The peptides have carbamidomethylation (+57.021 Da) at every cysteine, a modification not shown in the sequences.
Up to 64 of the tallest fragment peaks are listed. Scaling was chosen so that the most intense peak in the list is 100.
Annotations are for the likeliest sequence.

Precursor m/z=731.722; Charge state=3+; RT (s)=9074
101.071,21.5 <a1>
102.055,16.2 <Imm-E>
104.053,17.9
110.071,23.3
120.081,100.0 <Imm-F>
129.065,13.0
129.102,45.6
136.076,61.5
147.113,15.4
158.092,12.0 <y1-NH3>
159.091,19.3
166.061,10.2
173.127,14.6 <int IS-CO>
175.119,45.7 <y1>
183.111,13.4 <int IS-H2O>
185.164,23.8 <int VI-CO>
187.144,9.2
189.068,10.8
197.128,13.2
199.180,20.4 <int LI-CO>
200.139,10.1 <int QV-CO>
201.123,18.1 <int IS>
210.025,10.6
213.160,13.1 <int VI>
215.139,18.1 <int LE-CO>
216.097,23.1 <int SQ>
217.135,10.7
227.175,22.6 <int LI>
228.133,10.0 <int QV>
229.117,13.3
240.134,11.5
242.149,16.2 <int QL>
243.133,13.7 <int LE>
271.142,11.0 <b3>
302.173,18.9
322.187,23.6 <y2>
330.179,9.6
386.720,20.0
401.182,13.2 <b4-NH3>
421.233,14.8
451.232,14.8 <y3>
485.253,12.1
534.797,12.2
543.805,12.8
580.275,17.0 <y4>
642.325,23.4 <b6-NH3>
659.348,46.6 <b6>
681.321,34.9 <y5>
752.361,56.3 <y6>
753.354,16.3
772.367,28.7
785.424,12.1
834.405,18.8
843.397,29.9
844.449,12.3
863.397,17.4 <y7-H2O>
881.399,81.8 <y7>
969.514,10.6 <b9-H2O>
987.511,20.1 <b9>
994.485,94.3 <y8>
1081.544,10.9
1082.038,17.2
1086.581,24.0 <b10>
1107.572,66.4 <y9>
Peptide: QAAFQLISQVILEATEEFR - confident
Formula: C99H157N25O31
Explained intensity: 65%
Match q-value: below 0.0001
Organism: Mus musculus
Residues the ladder does not order: Q1-A3, F4-L6, I7-Q9

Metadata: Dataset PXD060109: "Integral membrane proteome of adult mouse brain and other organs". In terms of species, the sample is from Mus musculus. Sample details: genotype: wild type; material: forebrain; extract: integral membrane fraction (carbonate-extracted); time: adult. The digest was prepared with trypsin.